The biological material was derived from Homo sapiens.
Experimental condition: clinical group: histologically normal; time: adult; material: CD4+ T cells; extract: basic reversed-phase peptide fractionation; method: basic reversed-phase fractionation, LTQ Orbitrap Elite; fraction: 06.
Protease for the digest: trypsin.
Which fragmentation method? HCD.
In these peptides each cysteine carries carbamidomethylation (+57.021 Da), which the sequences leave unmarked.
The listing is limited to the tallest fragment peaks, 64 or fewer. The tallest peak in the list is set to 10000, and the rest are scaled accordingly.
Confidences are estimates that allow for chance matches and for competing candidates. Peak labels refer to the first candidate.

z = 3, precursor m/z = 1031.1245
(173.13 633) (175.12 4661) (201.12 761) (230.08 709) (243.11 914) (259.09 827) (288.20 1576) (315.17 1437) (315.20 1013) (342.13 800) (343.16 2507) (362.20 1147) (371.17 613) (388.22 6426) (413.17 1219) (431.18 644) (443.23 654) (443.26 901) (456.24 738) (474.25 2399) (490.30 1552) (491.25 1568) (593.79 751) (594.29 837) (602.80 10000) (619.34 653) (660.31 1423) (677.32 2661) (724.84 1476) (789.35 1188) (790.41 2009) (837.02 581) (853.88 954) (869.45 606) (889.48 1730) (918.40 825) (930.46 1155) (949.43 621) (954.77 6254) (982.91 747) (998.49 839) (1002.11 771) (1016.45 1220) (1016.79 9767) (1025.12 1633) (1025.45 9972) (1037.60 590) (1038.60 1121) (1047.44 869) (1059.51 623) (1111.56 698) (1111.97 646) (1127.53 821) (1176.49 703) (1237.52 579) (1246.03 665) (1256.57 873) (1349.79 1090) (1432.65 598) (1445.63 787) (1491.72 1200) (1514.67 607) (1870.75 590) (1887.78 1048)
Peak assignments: 175.12 y1 +R; 288.20 y2 +I; 490.30 y4 +TT; 619.34 y5 +E; 388.22 y6 2+ +R; 474.25 y8 2+ +GD; 602.80 y10 2+ +QE; 660.31 y11 2+ +D; 724.84 y12 2+ +E; 789.35 y13 2+ +E; 853.88 y14 2+ +E; 918.40 y15 2+ +E; 982.91 y16 2+ +E; 1047.44 y17 2+ +E; 1111.97 y18 2+ +E; 1176.49 y19 2+ +E; 954.77 y23 3+; 230.08 b2 +[Carbamyl]-AD; 343.16 b3 +L; 456.24 b4 +L; 869.45 b7 +QRE; 998.49 b8 +E; 1127.53 b9 +E; 1256.57 b10 +E; 1514.67 b12 +EE; 1887.78 b15 +EED; 930.46 y8-NH3; 1059.51 y9-NH3; 593.79 y10-H2O 2+; 1246.03 y20-NH3 2+; 1870.75 b15-NH3; 315.17 a3; 1025.12 parent-H2O 3+; 1025.45 parent-NH3 3+; 259.09 internal-EE; 594.29 y10-H2O 2+ 13C
ID: [Carbamyl]-ADLLQREEEEEEEEDQEGDRETTIR
Posterior probability: 0.99
Other candidates: none found
Modified residues: carbamylation on the N-terminus
Elemental formula: C122H195N37O57
Explained intensity: 65%
Bonds covered: 19 of 24
From protein: Periodic tryptophan protein 2 homolog (PWP2, Q15269)
Location: 234-258